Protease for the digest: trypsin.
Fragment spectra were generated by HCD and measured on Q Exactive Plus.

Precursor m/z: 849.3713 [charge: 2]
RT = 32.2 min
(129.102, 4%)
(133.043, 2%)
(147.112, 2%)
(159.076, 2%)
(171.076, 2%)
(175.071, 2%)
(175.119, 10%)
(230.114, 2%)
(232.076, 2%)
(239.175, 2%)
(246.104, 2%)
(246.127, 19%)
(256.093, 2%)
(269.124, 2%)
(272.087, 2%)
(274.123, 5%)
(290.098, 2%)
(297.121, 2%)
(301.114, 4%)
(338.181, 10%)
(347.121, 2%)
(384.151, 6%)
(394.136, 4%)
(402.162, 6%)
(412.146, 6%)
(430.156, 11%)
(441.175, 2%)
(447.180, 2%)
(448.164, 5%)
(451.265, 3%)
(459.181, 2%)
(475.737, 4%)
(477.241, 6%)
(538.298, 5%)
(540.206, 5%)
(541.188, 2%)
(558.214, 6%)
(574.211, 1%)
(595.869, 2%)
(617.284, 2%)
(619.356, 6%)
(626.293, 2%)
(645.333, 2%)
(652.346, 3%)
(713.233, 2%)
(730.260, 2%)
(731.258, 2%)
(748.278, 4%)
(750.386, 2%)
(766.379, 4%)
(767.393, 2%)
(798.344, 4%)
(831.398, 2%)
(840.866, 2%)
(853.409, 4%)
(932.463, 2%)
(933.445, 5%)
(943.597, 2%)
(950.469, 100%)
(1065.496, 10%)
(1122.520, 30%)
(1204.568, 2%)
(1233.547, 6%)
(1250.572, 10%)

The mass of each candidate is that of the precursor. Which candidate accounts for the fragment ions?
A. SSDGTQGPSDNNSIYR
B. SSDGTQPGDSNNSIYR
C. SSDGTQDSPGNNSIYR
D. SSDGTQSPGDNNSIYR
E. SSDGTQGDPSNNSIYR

Option: E; peptide: SSDGTQGDPSNNSIYR. Matching the b and y ions to the spectrum gives 13 for A, 13 for B, 12 for C, 12 for D and 17 for E.

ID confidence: almost certain, 99%
Marked peaks:
175.119  y1
338.181  y2
451.265  y3
538.298  y4
652.346  y5
766.379  y6
853.409  y7
950.469  y8
475.737  y8(2+)
1065.496  y9
1122.520  y10
1250.572  y11
175.071  b2
290.098  b3
347.121  b4
448.164  b5
748.278  b8
932.463  y8-H2O
933.445  y8-NH3
1233.547  y11-NH3
617.284  y11-NH3(2+)
272.087  b3-H2O
430.156  b5-H2O
558.214  b6-H2O
730.260  b8-H2O
731.258  b8-NH3
840.866  prec-NH3(2+)
159.076  internal GT
230.114  internal TQ
301.114  internal QGD
402.162  internal DGTQ